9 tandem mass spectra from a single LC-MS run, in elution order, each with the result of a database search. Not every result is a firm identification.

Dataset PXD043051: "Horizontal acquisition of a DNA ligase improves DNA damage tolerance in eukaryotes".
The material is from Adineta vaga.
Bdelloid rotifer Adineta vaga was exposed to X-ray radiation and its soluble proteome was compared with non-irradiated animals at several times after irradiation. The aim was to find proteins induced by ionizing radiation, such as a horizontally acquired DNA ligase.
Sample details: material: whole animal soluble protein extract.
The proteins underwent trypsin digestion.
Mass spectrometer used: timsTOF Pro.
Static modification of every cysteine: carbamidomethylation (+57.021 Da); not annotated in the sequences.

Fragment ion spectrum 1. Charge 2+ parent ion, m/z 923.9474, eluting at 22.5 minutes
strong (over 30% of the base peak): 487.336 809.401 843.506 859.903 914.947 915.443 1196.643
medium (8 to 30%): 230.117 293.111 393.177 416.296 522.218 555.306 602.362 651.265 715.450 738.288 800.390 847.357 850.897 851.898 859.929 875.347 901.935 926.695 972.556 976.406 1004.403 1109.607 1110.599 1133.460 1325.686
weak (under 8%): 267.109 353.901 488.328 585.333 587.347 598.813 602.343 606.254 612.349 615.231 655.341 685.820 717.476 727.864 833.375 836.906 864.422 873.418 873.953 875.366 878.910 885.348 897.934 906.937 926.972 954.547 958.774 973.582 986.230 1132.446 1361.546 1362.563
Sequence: TQYEESHEQIDALRK
Assignment confidence: 0.75
Also possible: anything else [0.25]
Fragment assignments: 230.117 -> b2, 267.109 -> internal HE, 293.111 -> internal YE, 393.177 -> b3, 416.296 -> y3, 487.336 -> y4, 522.218 -> b4, 555.306 -> y9^2+, 585.333 -> y5-NH3, 598.813 -> y10^2+, 602.362 -> y5, 651.265 -> b5, 715.450 -> y6, 727.864 -> y12^2+, 738.288 -> b6, 800.390 -> y13-H2O^2+, 809.401 -> y13^2+, 843.506 -> y7, 847.357 -> a7, 850.897 -> b14^2+, 864.422 -> y14-H2O^2+, 873.418 -> y14^2+, 875.347 -> b7, 914.947 -> p-H2O^2+, 915.443 -> p-NH3^2+, 954.547 -> y8-H2O, 972.556 -> y8, 976.406 -> a8, 1004.403 -> b8, 1109.607 -> y9, 1132.446 -> b9, 1196.643 -> y10, 1325.686 -> y11

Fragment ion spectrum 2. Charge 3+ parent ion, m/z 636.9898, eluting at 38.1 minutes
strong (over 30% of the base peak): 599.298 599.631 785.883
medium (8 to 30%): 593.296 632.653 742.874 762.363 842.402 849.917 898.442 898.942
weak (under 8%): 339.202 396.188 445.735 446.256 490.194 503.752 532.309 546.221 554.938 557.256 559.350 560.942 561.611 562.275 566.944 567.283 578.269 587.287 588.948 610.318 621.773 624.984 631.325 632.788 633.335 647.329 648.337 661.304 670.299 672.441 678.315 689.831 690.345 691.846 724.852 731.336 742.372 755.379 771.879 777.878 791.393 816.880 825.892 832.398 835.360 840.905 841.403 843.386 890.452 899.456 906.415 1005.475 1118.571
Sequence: unassigned

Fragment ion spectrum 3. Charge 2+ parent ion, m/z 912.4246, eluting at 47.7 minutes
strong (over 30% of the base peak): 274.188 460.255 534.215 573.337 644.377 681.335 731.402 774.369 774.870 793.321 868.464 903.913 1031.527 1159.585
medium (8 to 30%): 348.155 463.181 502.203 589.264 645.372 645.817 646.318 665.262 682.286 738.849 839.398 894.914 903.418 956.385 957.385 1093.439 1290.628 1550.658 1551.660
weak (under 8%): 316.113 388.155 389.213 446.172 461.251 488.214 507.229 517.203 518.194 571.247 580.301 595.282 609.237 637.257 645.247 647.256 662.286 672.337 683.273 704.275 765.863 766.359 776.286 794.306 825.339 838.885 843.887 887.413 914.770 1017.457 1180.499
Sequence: FEADAMQYHGE(me)ISGVR
Assignment confidence: 0.70
Also possible: FEADAMQYHGEISGVR(me) [0.05]; anything else [0.25]
Same sequence; the site is what is uncertain.
Fragment assignments for the leading candidate: 274.188 -> y2, 316.113 -> internal EAD, 348.155 -> b3, 446.172 -> internal DAMQ, 463.181 -> b4, 534.215 -> b5, 580.301 -> y10^2+, 645.817 -> y11^2+, 646.318 -> y11^2+ isotope, 647.256 -> b11^2+, 665.262 -> b6, 672.337 -> y12-H2O^2+, 681.335 -> y12^2+, 731.402 -> y7, 738.849 -> y13^2+, 765.863 -> y14-NH3^2+, 766.359 -> y14-NH3^2+ isotope, 774.369 -> y14^2+, 774.870 -> y14^2+ isotope, 776.286 -> b7-NH3, 793.321 -> b7, 838.885 -> y15^2+, 868.464 -> y8, 903.418 -> p-H2O^2+, 903.913 -> p-NH3^2+, 956.385 -> b8, 957.385 -> b8 isotope, 1031.527 -> y9, 1093.439 -> b9, 1159.585 -> y10, 1290.628 -> y11, 1550.658 -> b14, 1551.660 -> b14 isotope

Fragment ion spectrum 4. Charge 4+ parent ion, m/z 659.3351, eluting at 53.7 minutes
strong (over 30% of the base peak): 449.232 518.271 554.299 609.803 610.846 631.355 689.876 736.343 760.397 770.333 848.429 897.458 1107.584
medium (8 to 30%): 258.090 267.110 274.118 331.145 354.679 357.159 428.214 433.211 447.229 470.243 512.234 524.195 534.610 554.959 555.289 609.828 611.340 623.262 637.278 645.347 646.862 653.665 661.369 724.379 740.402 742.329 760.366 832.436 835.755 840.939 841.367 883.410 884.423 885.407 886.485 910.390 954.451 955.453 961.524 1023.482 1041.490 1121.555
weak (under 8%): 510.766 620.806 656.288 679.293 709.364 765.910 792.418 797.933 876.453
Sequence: IPEHCVFASNTSALPIHEIAANS(fo)K
Assignment confidence: 0.40
Also possible: anything else [0.60]
Fragment assignments: 267.110 -> internal EH, 433.211 -> b7-H2O^2+, 447.229 -> y4, 449.232 -> y8^2+, 512.234 -> b9-H2O^2+, 518.271 -> y5, 524.195 -> internal PEHC, 554.299 -> y10^2+, 610.846 -> y11^2+, 623.262 -> internal PEHCV, 631.355 -> y6, 637.278 -> b5, 661.369 -> internal PIHEIA, 689.876 -> y13^2+, 736.343 -> b6, 740.402 -> y14^2+, 760.397 -> y7, 770.333 -> internal PEHCVF, 832.436 -> y16-NH3^2+, 840.939 -> y16^2+, 876.453 -> y17^2+, 883.410 -> b7, 897.458 -> y8, 954.451 -> b8, 955.453 -> b8 isotope, 1023.482 -> b9-H2O, 1041.490 -> b9, 1107.584 -> y10, 1121.555 -> b21-NH3^2+

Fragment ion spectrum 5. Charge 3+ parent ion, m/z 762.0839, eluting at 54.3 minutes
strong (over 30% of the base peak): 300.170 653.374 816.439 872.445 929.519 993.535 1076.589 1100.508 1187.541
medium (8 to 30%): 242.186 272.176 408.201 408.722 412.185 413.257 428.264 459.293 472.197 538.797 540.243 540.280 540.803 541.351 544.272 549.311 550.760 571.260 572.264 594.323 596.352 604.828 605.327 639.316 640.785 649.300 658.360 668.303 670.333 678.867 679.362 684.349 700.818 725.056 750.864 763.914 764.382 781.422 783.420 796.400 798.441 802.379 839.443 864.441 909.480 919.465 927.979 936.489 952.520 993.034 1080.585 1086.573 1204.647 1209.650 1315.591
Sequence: no peptide assigned

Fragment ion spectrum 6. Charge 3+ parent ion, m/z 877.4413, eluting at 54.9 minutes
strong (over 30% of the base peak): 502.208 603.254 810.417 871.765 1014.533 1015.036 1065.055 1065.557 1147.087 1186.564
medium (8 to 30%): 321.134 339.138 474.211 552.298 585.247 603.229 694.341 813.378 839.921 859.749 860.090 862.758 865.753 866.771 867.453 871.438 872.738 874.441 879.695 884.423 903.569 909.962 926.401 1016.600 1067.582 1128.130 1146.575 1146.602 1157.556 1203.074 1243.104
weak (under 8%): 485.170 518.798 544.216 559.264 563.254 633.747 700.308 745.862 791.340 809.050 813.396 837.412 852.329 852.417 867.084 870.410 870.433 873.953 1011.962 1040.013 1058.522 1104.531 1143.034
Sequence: SNHYTPIAAGCSPLQRPIDE(me)YVK
Assignment confidence: 0.30
Also possible: anything else [0.70]
Fragment assignments: 321.134 -> b3-H2O, 339.138 -> b3, 474.211 -> a4, 485.170 -> b4-NH3, 502.208 -> b4, 552.298 -> y4, 585.247 -> b5-H2O, 603.254 -> b5, 700.308 -> b6, 810.417 -> y21^3+, 813.396 -> b7, 871.438 -> p-H2O^3+, 871.765 -> p-NH3^3+, 873.953 -> y15^2+, 884.423 -> b8, 1014.533 -> y18^2+, 1015.036 -> y18^2+ isotope, 1040.013 -> b19^2+, 1065.055 -> y19^2+, 1065.557 -> y19^2+ isotope, 1146.575 -> y20^2+

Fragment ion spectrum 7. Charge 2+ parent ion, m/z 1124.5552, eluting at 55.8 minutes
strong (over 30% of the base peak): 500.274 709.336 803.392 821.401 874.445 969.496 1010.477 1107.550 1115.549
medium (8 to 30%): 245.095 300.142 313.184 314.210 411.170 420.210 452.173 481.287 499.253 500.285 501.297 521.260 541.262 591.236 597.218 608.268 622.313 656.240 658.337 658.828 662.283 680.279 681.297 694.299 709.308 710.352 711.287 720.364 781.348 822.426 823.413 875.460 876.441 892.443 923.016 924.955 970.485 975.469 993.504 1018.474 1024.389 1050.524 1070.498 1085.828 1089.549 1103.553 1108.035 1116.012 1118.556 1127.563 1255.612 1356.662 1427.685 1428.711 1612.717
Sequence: none found

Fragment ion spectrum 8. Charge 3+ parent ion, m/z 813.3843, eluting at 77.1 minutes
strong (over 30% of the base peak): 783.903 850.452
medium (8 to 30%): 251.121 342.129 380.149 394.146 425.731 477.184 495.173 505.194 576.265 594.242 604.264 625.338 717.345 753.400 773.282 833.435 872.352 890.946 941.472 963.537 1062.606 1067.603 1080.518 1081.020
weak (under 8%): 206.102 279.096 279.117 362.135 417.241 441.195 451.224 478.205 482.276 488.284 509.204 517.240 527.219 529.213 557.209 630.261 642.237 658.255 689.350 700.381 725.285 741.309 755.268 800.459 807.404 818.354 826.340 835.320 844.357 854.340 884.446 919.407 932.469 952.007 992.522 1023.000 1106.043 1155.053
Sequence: MFDYTDVPEEFVLPGAHAIER picked at isotope +2
Assignment confidence: 0.90
Chemical formula: C111H162N26O34S | Explained intensity: 49% | Bonds covered: 13 of 20
Fragment assignments: 251.121 -> a2, 279.096 -> internal DY, 279.117 -> b2, 394.146 -> b3, 417.241 -> y3, 425.731 -> y8^2+, 441.195 -> internal DVPE, 482.276 -> y9^2+, 488.284 -> y4, 495.173 -> internal DYTD, 529.213 -> a4, 557.209 -> b4, 625.338 -> y5, 630.261 -> a5, 658.255 -> b5, 753.400 -> y7, 755.268 -> b6-H2O, 773.282 -> b6, 833.435 -> y8-NH3, 844.357 -> a7, 850.452 -> y8, 854.340 -> b7-H2O, 872.352 -> b7, 963.537 -> y9, 1062.606 -> y10

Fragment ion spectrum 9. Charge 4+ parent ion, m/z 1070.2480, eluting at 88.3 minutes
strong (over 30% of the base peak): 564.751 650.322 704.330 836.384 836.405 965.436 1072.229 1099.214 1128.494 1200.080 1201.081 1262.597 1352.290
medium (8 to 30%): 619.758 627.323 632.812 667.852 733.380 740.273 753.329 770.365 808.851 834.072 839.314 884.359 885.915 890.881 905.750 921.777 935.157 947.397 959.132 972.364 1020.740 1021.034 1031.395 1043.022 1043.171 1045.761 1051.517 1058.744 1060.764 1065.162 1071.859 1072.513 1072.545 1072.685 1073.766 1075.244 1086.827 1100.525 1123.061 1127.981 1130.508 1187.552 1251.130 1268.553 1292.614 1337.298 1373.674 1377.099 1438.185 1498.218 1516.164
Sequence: VRSFIQAAHDEAAGYATN(deam)HIIMTFGGDFQYEDANQNFK
Assignment confidence: 0.20
Also possible: VRSFIQ(deam)AAHDEAAGYATNHIIMTFGGDFQYEDANQNFK [0.10]; VRSFIQAAHDEAAGYATNHIIMTFGGDFQYEDANQNFK picked at isotope +1 [0.10]; VRSFIQAAHDEAAGYATNHIIMTFGGDFQ(deam)YEDANQNFK [0.10]; anything else [0.50]
Fragment assignments for the leading candidate: 564.751 -> y9^2+, 650.322 -> y5, 704.330 -> y6-NH3, 836.384 -> y7, 885.915 -> b17-H2O^2+, 959.132 -> b27^3+, 965.436 -> y8, 1128.494 -> y9, 1438.185 -> b27^2+